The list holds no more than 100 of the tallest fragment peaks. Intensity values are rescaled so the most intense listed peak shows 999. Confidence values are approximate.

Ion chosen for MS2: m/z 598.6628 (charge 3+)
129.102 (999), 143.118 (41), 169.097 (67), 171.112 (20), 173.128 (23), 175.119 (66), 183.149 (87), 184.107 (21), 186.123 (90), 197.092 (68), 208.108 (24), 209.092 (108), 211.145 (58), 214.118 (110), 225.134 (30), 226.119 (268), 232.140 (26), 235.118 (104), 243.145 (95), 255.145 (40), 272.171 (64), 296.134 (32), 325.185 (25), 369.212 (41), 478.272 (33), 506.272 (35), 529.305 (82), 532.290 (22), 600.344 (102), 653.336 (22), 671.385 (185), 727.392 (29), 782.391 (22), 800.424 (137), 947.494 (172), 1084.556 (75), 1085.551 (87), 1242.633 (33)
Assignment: VNKPLSAHFEAAGVTPR
P(correct): 99%
Modified residues: none
Chemical formula: C80H128N24O23
Monoisotopic mass: 1792.9584 Da
Matched intensity: 41%
Backbone bonds with an ion: 10 of 16
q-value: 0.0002
Residues the ladder does not order: V1-N2, K3-L5, S6-A7, G13-T15
Fragment matches:
671.39	y7
947.49	y9
800.42	y8
214.12	b2
600.34	y6
186.12	a2
1085.55	y10 13C
529.31	y5
1084.56	y10
197.09	b2-NH3
175.12	y1
272.17	y2
369.21	int(PLSA)
255.15	y2-NH3
506.27	int(PLSAH)
1242.63	y12
296.13	int(SAH)
325.19	b3-NH3
653.34	b13-NH3 2+

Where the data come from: Sample: Microbacterium sp. The sample: strain: HG3. Protease for the digest: trypsin. These spectra were measured on Q Exactive HF.